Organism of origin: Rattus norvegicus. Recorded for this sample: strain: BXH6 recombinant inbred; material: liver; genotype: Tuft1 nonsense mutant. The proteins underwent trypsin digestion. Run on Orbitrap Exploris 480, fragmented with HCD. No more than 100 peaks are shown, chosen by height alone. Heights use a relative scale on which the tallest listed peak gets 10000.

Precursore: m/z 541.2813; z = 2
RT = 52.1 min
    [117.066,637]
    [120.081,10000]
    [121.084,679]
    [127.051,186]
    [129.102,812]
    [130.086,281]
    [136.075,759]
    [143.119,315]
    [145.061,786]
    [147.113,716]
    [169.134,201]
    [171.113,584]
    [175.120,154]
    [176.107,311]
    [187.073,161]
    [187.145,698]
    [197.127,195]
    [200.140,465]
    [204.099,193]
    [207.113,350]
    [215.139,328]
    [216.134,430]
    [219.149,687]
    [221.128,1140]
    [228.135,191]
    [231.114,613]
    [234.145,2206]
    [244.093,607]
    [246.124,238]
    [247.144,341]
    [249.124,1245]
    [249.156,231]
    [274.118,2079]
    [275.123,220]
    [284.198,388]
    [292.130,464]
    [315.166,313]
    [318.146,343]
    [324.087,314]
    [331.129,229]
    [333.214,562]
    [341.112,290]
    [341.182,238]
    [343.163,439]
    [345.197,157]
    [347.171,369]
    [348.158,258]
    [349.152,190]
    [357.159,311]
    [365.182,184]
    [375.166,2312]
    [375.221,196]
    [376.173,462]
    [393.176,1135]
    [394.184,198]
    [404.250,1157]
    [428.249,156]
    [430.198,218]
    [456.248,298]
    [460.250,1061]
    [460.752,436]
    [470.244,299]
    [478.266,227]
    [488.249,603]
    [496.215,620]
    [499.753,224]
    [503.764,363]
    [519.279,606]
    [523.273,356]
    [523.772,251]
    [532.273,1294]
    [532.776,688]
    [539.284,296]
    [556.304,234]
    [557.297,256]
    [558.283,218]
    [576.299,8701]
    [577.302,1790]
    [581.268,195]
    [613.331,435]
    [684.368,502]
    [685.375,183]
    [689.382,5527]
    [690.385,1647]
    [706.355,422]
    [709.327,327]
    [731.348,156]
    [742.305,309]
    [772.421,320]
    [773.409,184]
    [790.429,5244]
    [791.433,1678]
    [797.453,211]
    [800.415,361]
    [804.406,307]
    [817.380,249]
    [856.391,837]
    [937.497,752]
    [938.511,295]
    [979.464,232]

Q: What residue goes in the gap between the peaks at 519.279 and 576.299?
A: Delta = 57.020; match: glycine (G) (residue mass 57.021).

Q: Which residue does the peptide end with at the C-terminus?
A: Lysine (K).

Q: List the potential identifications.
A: {"GSFTIGDAVSK": "99%"}

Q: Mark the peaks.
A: {"147.113": "y1+", "234.145": "y2+", "333.214": "y3+", "404.250": "y4+", "519.279": "y5+", "576.299": "y6+", "689.382": "y7+", "345.197": "y7++", "790.429": "y8+", "937.497": "y9+", "145.061": "b2+", "292.130": "b3+", "393.176": "b4+", "129.102": "y1-H2O+", "130.086": "y1-NH3+", "216.134": "y2-H2O+", "558.283": "y6-H2O+", "772.421": "y8-H2O+", "773.409": "y8-NH3+", "460.250": "y9-H2O++", "503.764": "y10-H2O++", "127.051": "b2-H2O+", "274.118": "b3-H2O+", "375.166": "b4-H2O+", "488.249": "b5-H2O+", "117.066": "a2+", "365.182": "a4+", "532.273": "p-H2O++", "143.119": "internal IG-CO", "171.113": "internal IG", "187.073": "internal DA", "187.145": "internal TI-CO", "197.127": "internal TI-H2O", "215.139": "internal TI", "221.128": "internal FT-CO", "231.114": "internal FT-H2O", "244.093": "internal GDA", "249.124": "internal FT", "343.163": "internal GDAV", "120.081": "immonium F", "121.084": "immonium F M+1", "275.123": "b3-H2O+ M+1", "376.173": "b4-H2O+ M+1", "460.752": "y9-H2O++ M+1", "532.776": "p-H2O++ M+1", "577.302": "y6+ M+1", "690.385": "y7+ M+1", "791.433": "y8+ M+1"}

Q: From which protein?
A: Complement C4 (C4, P08649), residues 914 to 924; the same sequence is also encoded elsewhere (other genes: 1).

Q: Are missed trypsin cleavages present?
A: None present.

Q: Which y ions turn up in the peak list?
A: y1, y2, y3, y4, y5, y6, y7, y8 and y9.

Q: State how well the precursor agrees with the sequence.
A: +2.7 ppm, based on a calculated m/z of 541.2798.